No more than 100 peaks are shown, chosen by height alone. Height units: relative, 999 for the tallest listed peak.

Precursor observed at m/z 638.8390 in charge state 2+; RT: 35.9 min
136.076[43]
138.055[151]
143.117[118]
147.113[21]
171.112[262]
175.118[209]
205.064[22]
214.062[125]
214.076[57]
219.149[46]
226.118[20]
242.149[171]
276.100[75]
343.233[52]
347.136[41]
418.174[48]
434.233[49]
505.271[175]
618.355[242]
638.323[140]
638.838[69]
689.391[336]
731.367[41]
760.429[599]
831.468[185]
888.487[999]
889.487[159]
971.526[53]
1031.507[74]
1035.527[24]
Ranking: {"VAAM(ox)GAAALATGTR": "firm, 99%"}
PTMs: oxidation on M4 | Monoisotopic mass: 1275.6605 Da | Explained intensity: 82% | Bonds covered: 10 of 13 | Neutral mass: 1275.663 Da | Residues the ladder does not order: V1-A2, T11-T13
Ions assigned:
m/z 143.117: a2
m/z 171.112: b2
m/z 175.118: y1
m/z 205.064: internal M(ox)G
m/z 242.149: b3
m/z 276.100: internal AM(ox)G
m/z 347.136: internal AAM(ox)G
m/z 434.233: y4
m/z 505.271: y5
m/z 618.355: y6
m/z 638.838: p(2+)
m/z 689.391: y7
m/z 760.429: y8
m/z 831.468: y9
m/z 888.487: y10
m/z 889.487: y10 iso1
m/z 971.526: y11-CH4SO
m/z 1035.527: y11

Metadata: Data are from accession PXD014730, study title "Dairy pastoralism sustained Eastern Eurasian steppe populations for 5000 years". Experimental condition: organism: Homo sapiens (ancient); material: dental calculus; extract: demineralized, SP3 protein extraction. Digestion enzyme: trypsin. MS/MS acquired on Q Exactive.